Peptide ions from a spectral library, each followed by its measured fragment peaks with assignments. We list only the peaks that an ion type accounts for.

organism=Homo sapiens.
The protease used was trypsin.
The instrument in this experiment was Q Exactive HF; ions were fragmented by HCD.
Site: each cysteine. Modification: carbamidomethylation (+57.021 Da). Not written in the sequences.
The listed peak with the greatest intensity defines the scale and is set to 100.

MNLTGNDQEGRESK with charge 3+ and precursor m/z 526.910
129.103 = 36% [y1-H2O]
141.065 = 6% [internal TG-H2O]
147.113 = 10% [y1]
159.077 = 31% [internal TG]
187.071 = 13% [internal EG]
187.146 = 7% [internal LT-CO]
200.139 = 32% [internal NL-CO]
215.139 = 11% [internal LT]
228.134 = 12% [internal NL]
229.064 = 25% [b2-NH3]
230.077 = 9% [internal ND]
234.145 = 23% [y2]
246.091 = 79% [b2]
359.173 = 9% [b3]
388.145 = 8% [internal TGND]
408.200 = 8% [y7-H2O(2+)]
408.696 = 14% [y7-NH3(2+)]
474.722 = 10% [y8(2+)]
531.748 = 10% [y9(2+)]
551.744 = 7% [y10-NH3(2+)]
558.298 = 8% [y5-H2O]
560.255 = 67% [y10(2+)]
576.310 = 15% [y5]
601.777 = 9% [y11-H2O(2+)]
602.273 = 14% [y11-NH3(2+)]
610.779 = 100% [y11(2+)]
658.806 = 11% [y12-NH3(2+)]
667.322 = 40% [y12(2+)]
705.347 = 18% [y6]
715.332 = 7% [y13-H2O(2+)]
715.828 = 21% [y13-NH3(2+)]
724.340 = 23% [y13(2+)]
816.384 = 7% [y7-NH3]
833.408 = 19% [y7]
948.430 = 17% [y8]
1102.490 = 6% [y10-NH3]
1119.496 = 16% [y10]
1220.537 = 12% [y11]
Probability: 99%

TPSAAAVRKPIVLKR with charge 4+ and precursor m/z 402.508
171.114 = 37% [a2]
175.119 = 87% [y1]
199.109 = 21% [b2]
303.216 = 19% [y2]
377.246 = 100% [y14(4+)]
377.495 = 66% [y14(4+) 13C]
416.299 = 46% [y3]
441.301 = 32% [y12(3+)]
470.307 = 82% [y13(3+)]
502.664 = 35% [y14(3+)]
515.369 = 20% [y4]
590.411 = 39% [y10(2+)]
625.925 = 65% [y11(2+)]
626.426 = 76% [y11(2+) 13C]
661.443 = 24% [y12(2+)]
661.945 = 38% [y12(2+) 13C]
704.961 = 73% [y13(2+)]
725.507 = 18% [y6]
Probability: 99%